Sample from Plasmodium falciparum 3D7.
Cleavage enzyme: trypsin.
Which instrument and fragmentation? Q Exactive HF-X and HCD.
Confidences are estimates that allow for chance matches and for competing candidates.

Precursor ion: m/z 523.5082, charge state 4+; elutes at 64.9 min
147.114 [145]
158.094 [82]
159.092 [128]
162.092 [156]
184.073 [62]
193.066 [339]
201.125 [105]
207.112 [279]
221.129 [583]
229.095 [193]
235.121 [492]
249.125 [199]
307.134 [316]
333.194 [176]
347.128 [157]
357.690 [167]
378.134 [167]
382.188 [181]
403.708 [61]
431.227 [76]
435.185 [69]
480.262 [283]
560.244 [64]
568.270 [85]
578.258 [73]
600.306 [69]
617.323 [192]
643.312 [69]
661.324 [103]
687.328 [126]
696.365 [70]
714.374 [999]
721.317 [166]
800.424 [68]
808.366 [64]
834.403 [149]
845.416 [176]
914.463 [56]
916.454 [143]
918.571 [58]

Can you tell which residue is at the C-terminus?
Lysine (K).

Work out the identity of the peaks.
147.114: y1 +K
333.194: y2 +W
480.262: y3 +F
617.323: y4 +H
714.374: y5 +P
357.690: y5 2+
845.416: y6 +M
916.454: y7 +A
382.188: y9 3+ +NN
721.317: b6
834.403: b7 +L
207.112: a2
229.095: internal NN
235.121: internal PH
568.270: internal PHFW
159.092: imm(W)

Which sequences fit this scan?
FSNEKDLLNNAMPHFWK
Confidence: 0.99
Next best: none